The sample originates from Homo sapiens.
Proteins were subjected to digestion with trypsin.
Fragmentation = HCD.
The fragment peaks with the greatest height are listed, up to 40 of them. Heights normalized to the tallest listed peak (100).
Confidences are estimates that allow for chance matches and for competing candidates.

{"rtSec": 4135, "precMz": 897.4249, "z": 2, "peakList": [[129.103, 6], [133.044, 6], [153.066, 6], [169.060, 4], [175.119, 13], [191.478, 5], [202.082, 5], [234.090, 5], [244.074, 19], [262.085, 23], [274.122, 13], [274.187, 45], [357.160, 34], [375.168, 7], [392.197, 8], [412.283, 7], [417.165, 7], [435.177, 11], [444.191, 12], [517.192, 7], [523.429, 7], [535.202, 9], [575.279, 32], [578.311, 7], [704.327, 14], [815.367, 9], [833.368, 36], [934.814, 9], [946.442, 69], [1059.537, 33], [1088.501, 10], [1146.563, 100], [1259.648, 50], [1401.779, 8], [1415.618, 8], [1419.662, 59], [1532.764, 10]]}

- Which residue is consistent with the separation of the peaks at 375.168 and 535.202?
  Spacing 160.034 -> cysteine (C) with carbamidomethylation, residue mass 160.031.

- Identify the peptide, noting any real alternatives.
  C(+57.02)TIC(+57.02)LSILEEGEDVR [near certain]

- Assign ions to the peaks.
  y1 = 175.119, y2 = 274.187, y5 = 575.279, y6 = 704.327, y7 = 833.368, y8 = 946.442, y9 = 1059.537, y10 = 1146.563, y11 = 1259.648, y12 = 1419.662, y13 = 1532.764, b2 = 262.085, b3 = 375.168, b4 = 535.202, b2-H2O = 244.074, b3-H2O = 357.160, b4-H2O = 517.192, a1 = 133.044, a2 = 234.090, internal-IC(+57.02) = 274.122

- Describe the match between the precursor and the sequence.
  Calculated m/z: 897.4240; error: +1.0 ppm.

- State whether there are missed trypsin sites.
  No site was missed.

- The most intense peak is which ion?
  The ion y10 gives the peak at m/z 1146.563; it corresponds to the last 10 residues (SILEEGEDVR), charge 1+.

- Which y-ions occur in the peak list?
  y1, y2, y5, y6, y7, y8, y9, y10, y11, y12 and y13.